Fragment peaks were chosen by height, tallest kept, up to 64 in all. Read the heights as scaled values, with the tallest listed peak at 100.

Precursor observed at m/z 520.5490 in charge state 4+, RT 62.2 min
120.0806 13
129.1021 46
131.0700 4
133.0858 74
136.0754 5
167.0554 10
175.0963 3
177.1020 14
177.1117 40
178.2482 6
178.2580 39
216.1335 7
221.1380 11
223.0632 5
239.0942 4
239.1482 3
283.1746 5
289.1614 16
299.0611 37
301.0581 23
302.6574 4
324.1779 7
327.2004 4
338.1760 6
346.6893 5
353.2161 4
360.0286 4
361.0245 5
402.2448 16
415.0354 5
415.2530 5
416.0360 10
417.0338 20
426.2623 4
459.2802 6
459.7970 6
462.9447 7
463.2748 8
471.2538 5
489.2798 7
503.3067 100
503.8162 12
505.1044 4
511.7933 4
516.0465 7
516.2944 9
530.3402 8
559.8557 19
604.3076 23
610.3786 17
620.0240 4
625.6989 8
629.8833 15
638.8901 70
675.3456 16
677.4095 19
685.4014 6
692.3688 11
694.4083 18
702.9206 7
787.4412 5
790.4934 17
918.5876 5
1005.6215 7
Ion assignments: 120.0806 is imm. F | 177.1020 is a2 | 216.1335 is internal SK | 289.1614 is y3 | 302.6574 is b6++ | 338.1760 is b7++ | 402.2448 is y4 | 426.2623 is y12+++ | 459.7970 is y8++ | 489.2798 is b5 | 516.0465 is precursor-H2O++++ | 516.2944 is precursor-NH3++++ | 530.3402 is y5 | 559.8557 is y10++ | 604.3076 is b6 | 610.3786 is y11++ | 625.6989 is y18+++ | 629.8833 is y12-H2O++ | 638.8901 is y12++ | 675.3456 is b7 | 677.4095 is y6 | 694.4083 is y13-NH3++ | 702.9206 is y13++ | 787.4412 is y15-NH3++ | 790.4934 is y7 | 918.5876 is y8 | 1005.6215 is y9
Best match: GFKGVDAQGTLSKIFKLGGR, 0.99
Modified residues: none
Formula: C94H155N27O26
Calculated monoisotopic mass: 2078.1637 Da
Error: +1.6 ppm
Bond coverage: 14 of 19
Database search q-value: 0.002
Protein: Myelin basic protein (MBP, P02686)
Residues: 274-293
Neutral mass: 2078.167 Da
Order not fixed by the main ion series: G1-F2, K3-V5, G18-R20

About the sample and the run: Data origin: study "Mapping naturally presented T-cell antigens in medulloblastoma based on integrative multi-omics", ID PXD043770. The origin of the sample is Homo sapiens. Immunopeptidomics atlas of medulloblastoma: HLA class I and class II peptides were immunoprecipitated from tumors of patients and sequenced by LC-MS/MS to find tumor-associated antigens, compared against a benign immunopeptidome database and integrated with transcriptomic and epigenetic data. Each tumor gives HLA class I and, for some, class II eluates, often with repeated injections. Experimental condition: material: brain tumor tissue; clinical group: medulloblastoma; extract: HLA class II immunoprecipitation (Tü39 and L243). The analysis was done without digesting the sample with a protease. Fragmentation by HCD; spectra measured on Orbitrap Fusion Lumos.